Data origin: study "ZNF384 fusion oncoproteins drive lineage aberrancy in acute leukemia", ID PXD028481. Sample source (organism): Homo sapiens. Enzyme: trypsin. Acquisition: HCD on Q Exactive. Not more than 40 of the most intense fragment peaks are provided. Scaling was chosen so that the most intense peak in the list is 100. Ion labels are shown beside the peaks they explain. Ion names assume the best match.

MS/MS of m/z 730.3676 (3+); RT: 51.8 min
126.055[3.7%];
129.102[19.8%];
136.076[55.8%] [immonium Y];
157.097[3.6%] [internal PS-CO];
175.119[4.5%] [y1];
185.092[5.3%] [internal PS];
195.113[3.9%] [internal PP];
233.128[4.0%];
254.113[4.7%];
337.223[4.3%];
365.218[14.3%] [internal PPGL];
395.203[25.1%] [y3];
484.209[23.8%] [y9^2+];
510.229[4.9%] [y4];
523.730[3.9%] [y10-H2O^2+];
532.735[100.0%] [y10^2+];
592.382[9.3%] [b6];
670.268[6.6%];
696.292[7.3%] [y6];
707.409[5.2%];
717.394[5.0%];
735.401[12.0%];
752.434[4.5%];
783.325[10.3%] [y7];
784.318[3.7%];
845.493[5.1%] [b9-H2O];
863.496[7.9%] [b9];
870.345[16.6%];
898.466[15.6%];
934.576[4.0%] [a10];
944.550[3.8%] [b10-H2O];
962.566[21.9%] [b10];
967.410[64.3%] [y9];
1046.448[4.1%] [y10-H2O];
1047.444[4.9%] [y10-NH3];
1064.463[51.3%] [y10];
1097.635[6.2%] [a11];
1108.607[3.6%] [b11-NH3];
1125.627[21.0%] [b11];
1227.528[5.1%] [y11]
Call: KVPPGLPSSVYPPSSGEDYGR (very high)
PTMs: none; Molecular formula: C98H149N25O32; Calculated monoisotopic mass: 2188.0800 Da; Precursor error: +0.4 ppm; Explained intensity: 82%; Backbone bonds with an ion: 10 of 20; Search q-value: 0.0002; Organism: Homo sapiens; Neutral mass: 2188.081 Da